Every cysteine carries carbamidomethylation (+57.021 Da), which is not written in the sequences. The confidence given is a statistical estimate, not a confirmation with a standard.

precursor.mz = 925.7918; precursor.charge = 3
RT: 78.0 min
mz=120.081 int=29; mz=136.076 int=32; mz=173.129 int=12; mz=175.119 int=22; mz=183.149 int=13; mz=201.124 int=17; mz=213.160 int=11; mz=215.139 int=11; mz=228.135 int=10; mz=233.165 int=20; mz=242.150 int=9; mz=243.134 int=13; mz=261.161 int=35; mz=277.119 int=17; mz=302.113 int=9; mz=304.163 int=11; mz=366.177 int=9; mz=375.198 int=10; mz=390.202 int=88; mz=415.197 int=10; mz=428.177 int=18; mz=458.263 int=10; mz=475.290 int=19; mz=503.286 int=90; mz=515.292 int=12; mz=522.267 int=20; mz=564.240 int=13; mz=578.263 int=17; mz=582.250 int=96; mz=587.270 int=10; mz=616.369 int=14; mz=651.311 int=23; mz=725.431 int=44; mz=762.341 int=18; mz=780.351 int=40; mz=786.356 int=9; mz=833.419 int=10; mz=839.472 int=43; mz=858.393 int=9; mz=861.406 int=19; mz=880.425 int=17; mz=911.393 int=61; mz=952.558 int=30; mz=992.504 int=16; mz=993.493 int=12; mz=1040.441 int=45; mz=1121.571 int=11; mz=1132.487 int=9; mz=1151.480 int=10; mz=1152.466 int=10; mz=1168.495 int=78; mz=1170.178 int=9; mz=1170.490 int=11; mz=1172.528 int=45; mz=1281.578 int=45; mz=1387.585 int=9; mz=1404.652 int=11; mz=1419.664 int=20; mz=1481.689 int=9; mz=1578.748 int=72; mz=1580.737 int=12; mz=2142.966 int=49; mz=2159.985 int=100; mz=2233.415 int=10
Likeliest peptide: LFELIPGPNTDPTVIQEMEEFAER [99%]
Modified residues: none
Elemental formula: C124H191N29O41S
Theoretical neutral mass: 2774.3473 Da
Explained intensity: 68%
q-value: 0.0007
Observed mass: 2774.354 Da
Order not fixed by the main ion series: L1-F2, P6-D11, T13-V14
Marked peaks: y_1 at 175.119, y_2 at 304.163, y_3 at 375.198, y_4 at 522.267, y_5 at 651.311, y_6 at 780.351, y_7 at 911.393, y_8 at 1040.441, y_9 at 1168.495, y_10 at 1281.578, y_12 at 1481.689, y_13 at 1578.748, y_19 at 2159.985, b_2 at 261.161, b_3 at 390.202, b_4 at 503.286, b_5 at 616.369, y_6-H2O at 762.341, y_19-NH3 at 2142.966, a_2 at 233.165, a_4 at 475.290, internal-TV-CO at 173.129, internal-TV at 201.124, internal-VI at 213.160, internal-EL-CO at 215.139, internal-IQ at 242.150, internal-EL at 243.134, internal-FE at 277.119, internal-PGPN at 366.177, internal-PNTD at 428.177, internal-PGPNTD at 582.250, immonium F at 120.081

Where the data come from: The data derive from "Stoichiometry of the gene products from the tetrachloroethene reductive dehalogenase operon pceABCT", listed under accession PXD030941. Digestion: trypsin. The mass spectrometer was Orbitrap Exploris 480.